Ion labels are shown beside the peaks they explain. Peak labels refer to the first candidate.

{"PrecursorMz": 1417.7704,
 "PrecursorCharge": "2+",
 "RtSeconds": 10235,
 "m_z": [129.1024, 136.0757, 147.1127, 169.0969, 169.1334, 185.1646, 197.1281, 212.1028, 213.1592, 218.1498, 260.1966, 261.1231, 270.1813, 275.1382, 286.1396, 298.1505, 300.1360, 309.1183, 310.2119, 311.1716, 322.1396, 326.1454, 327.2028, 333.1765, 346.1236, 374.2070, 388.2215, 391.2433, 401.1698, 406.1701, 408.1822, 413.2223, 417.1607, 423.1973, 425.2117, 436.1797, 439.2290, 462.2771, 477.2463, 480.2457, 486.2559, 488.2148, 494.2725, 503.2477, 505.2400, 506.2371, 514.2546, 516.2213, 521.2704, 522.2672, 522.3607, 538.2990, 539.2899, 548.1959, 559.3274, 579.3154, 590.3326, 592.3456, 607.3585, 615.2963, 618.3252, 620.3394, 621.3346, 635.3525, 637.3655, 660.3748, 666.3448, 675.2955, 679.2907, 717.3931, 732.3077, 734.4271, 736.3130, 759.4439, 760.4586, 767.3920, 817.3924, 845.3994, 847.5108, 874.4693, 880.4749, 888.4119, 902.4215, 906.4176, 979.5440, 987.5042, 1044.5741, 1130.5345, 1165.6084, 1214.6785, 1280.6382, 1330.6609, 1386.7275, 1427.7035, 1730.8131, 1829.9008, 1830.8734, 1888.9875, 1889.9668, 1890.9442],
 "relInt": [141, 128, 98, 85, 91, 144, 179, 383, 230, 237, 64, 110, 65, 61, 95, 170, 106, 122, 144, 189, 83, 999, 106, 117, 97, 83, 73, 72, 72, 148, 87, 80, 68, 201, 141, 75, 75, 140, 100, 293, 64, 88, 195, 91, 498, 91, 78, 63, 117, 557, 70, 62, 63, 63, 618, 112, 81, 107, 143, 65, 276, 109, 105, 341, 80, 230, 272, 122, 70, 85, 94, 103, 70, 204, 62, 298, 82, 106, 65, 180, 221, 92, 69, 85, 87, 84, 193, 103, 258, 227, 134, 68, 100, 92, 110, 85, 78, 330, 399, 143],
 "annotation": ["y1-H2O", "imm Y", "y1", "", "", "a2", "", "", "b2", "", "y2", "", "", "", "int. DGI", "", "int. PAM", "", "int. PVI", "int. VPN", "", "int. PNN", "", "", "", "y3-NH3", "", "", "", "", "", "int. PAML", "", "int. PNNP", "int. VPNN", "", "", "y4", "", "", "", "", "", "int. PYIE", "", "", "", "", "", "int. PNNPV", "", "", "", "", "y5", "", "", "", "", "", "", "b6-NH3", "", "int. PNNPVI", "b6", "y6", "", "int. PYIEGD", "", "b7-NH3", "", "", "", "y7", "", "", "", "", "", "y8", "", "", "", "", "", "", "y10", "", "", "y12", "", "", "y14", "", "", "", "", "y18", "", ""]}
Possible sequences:
* LVVPNNPVIPYIEGDGIGIDVTPAMLK - 0.98
Modified residues: none
Formula: C130H212N30O38S
Calculated mass: 2833.5300 Da
Error: -1.3 ppm
Intensity explained: 43%
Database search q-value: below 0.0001
Precursor neutral mass: 2833.526 Da
Residues the ladder does not order: L1-V2, V3-N6, P7-I9, P10-E13, G14-D15, G16-I17, G18-I19, A24-M25

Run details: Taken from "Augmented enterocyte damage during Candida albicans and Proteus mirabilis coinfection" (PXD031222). Organisms in this study: Candida albicans and Proteus mirabilis HI4320. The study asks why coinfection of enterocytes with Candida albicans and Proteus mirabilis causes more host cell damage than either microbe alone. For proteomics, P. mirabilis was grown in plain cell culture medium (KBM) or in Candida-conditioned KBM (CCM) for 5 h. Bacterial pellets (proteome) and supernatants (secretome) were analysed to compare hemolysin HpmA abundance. Pellets were bead-beaten in SDS lysis buffer; supernatants were concentrated on C4 SPE. Proteins were reduced, alkylated, acetone-precipitated and digested with trypsin/LysC. Nano-LC on a 50 cm C18 column, positive ESI, Q Exactive HF data-dependent Top15 HCD, label-free. Sample conditions: strain: HI4320; medium: KBM cell culture medium; treatment: none (unconditioned medium); time: 5 h. Proteolysis: trypsin. Instrument used: Q Exactive HF.